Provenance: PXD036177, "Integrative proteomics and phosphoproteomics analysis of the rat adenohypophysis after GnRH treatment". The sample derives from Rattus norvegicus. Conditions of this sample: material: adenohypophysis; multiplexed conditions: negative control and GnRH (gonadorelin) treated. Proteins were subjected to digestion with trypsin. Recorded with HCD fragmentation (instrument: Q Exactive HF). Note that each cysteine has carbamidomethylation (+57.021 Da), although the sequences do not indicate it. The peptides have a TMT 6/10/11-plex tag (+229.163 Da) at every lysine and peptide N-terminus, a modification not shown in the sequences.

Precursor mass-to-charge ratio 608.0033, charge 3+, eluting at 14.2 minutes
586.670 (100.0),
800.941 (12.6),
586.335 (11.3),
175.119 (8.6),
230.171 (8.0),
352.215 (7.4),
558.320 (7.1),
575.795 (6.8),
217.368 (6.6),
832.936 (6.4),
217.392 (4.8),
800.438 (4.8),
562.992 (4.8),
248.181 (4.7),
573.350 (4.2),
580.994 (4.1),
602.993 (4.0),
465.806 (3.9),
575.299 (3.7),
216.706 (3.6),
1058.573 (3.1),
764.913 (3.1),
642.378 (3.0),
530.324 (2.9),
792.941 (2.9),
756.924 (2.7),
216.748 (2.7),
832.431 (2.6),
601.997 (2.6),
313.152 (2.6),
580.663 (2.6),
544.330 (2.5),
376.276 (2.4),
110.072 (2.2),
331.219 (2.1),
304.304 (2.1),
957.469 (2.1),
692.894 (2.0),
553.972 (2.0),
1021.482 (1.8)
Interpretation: TLKEENM[+15.9949]QQAR
Reliability: 0.90
Modifications: oxidation on M7; Chemical formula: C70[13C]8H134N20[15N]2O25S; Monoisotopic mass: 1820.9820 Da; Share of listed intensity explained: 48%; Protein: Taxilin gamma (Txlng, A0A0G2QC39); Residues: 224-234; Neutral mass: 1820.988 Da
Peak annotations: 175.119 is y1; 331.219 is b1; 465.806 is b4(2+); 530.324 is b5(2+); 586.670 is prec-CH4SO(3+); 601.997 is prec-H2O(3+); 230.171 is cleaved tag